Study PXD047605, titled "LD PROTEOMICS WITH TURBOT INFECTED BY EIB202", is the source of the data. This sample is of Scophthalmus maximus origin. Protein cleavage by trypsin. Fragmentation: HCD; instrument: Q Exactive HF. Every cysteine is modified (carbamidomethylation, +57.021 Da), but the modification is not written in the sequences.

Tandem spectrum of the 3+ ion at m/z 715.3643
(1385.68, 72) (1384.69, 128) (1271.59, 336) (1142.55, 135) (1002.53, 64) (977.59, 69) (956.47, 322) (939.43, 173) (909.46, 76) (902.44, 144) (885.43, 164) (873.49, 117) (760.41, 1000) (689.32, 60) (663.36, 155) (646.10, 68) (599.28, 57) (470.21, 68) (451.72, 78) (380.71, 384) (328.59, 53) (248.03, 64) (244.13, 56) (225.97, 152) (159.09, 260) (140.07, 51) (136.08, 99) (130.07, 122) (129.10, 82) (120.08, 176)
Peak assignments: 663.36 is y7; 760.41 is y8; 380.71 is y8++; 873.49 is y9; 885.43 is b7; 956.47 is b8; 1142.55 is b9; 1271.59 is b10; 120.08 is immonium F; 159.09 is immonium W
Likeliest peptide: EREDLLEAWEIPGFGGVAR
Reliability: fairly high
Lower-ranked matches: none
Modifications: none
Elemental formula: C96H146N26O30
Calculated monoisotopic mass: 2143.0698 Da
Measured neutral mass: 2143.071 Da